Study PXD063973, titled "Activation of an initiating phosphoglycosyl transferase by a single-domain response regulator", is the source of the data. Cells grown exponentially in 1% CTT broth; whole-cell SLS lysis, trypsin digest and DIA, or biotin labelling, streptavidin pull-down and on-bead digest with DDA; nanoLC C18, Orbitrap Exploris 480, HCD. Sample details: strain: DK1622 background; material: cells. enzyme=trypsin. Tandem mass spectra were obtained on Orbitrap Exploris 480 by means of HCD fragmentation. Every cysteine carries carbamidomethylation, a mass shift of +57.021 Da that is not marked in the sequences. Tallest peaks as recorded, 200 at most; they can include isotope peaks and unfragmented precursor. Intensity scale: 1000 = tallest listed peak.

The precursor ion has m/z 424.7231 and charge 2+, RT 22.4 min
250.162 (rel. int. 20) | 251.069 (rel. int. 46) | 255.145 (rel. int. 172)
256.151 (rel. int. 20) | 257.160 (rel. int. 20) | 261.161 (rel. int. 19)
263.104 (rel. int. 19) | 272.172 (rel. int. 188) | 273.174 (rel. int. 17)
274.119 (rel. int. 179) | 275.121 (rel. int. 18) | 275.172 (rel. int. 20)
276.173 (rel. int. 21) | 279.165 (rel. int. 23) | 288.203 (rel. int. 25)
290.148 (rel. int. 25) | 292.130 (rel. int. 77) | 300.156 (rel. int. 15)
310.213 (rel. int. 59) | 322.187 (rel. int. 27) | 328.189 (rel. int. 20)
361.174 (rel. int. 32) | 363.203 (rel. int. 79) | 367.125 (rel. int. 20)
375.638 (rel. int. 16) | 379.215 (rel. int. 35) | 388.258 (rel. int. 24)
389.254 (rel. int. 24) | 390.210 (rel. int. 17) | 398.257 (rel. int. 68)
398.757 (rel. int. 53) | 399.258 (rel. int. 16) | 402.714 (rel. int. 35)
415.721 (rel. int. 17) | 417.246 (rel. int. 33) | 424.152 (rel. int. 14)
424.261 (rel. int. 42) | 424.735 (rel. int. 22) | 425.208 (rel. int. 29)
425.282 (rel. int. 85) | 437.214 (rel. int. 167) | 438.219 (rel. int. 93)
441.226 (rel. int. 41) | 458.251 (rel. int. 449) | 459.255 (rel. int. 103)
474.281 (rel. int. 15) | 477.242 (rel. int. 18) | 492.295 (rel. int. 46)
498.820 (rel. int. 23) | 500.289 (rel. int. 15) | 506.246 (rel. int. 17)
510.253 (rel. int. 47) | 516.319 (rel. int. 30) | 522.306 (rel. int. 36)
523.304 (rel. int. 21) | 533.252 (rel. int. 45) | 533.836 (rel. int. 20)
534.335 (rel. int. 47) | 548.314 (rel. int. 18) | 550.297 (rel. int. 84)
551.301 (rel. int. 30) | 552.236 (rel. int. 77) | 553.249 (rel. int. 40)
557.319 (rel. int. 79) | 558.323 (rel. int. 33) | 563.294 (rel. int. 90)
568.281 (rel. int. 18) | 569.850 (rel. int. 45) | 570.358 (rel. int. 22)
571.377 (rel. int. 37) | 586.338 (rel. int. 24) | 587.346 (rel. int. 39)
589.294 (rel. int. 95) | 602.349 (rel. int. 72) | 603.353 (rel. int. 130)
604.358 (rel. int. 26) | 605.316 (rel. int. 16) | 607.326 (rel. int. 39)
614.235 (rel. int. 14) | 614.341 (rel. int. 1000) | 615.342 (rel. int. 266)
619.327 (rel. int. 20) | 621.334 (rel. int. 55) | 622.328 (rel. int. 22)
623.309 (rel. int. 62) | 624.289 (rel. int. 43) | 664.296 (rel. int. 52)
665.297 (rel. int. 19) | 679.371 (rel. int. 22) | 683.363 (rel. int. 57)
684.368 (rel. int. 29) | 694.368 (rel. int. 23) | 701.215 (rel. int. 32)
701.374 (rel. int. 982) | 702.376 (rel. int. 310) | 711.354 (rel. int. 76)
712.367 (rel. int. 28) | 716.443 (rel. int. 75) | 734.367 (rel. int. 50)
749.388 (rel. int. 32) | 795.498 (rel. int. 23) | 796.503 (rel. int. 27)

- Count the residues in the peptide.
  Residues: 7.

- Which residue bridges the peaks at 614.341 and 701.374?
  A gap of 87.033 fits serine (S), residue mass 87.032.

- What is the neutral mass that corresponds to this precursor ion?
  From (m/z − 1.00728) × 2 we get 847.432 Da.

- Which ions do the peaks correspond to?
  y2-NH3 (255.145) | y2-NH3 13C (256.151) | y2 (272.172) | y2 13C (273.174) | b3-H2O (274.119) | b3-H2O 13C (275.121) | y4²⁺ (279.165) | b3 (292.130) | precursor-H2O²⁺ (415.721) | y3-NH3 (441.226) | y3 (458.251) | y3 13C (459.255) | y4 (557.319) | y4 13C (558.323) | y5 (614.341) | y5 13C (615.342) | y6-H2O (683.363) | y6-H2O 13C (684.368) | y6 (701.374) | y6 13C (702.376)

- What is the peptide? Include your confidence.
  * FSGVWPR (secure)